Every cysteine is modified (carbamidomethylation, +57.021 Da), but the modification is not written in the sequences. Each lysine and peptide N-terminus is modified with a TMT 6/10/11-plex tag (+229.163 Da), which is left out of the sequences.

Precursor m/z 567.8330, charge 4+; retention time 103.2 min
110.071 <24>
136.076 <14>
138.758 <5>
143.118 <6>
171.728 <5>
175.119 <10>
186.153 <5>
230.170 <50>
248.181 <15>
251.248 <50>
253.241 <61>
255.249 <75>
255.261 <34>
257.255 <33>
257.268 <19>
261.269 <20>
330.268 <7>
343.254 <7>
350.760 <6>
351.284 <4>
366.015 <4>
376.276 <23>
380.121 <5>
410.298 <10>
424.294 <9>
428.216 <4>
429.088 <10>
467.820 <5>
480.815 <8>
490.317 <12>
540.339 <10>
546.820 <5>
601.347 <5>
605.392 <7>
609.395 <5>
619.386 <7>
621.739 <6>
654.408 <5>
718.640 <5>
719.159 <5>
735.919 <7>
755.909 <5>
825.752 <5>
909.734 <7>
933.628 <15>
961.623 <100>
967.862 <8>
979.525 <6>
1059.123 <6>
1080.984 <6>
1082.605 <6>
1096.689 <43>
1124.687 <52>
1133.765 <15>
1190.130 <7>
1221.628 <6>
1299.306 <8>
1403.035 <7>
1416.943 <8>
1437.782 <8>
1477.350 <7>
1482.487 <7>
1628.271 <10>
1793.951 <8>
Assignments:
* 376.276 = y1
* 490.317 = y2
* 350.760 = b2(2+)
* 424.294 = b3(2+)
* 961.623 = b4
* 1124.687 = b5
* 619.386 = b6(2+)
* 601.347 = y3-NH3
* 933.628 = a4
* 1096.689 = a5
* 136.076 = immonium Y
* 230.170 = cleaved tag
Potential peptides:
1. KLFNYIQGNNQNK [high, 98%]
PTMs: only the fixed ones | Formula: C94[13C]12H169N24[15N]3O27 | Mass error: +1.5 ppm | Intensity explained: 35% | Bond coverage: 7 of 12 | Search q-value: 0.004 | Source protein: Heme binding protein 2 (A0A3Q2G4X8) | Location: 59-71 | Order not shown by the fragments: K1-L2, Q7-Q11

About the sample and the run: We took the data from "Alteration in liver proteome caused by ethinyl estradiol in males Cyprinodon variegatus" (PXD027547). The biological material was derived from Cyprinodon variegatus. Sample conditions: run type: fraction series; material: liver; sex: male; TMT mix: 5 ethinyl estradiol 100 ng/L pools and 5 solvent control (DMSO) pools; time: 7 days exposure. Protease: trypsin. Instrument used: LTQ Orbitrap Elite.